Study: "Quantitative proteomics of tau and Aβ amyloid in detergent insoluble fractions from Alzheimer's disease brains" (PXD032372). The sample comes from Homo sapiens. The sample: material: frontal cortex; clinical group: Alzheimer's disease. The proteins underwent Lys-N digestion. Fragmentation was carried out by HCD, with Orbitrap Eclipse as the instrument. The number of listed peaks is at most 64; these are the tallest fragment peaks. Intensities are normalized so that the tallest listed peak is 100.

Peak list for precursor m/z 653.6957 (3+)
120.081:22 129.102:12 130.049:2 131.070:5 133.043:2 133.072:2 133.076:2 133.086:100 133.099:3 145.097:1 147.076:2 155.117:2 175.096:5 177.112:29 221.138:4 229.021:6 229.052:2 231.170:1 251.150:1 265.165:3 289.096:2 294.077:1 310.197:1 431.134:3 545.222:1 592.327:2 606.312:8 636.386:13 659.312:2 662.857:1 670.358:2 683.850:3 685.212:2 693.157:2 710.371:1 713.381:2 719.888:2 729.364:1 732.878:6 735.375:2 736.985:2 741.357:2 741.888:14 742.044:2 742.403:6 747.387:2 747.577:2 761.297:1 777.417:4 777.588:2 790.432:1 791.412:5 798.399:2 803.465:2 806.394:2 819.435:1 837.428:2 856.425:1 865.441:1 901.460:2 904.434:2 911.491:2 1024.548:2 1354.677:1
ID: KVAIFGGTHGNELTGVFLV
Chance of being right: 90%
Next best: nothing close
Mods: none
Calculated mass: 1958.0625 Da
Precursor mass error: +1.4 ppm
Intensity explained: 18%
Backbone bonds with an ion: 6 of 18
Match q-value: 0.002
Organism: Homo sapiens
Measured neutral mass: 1958.065 Da
Order not shown by the fragments: K1-E12, L18-V19
Assignments: 120.081 immonium F; 231.170 y2; 606.312 b12++; 662.857 b13++; 713.381 b14++; 732.878 b15-H2O++; 741.888 b15++; 791.412 b16++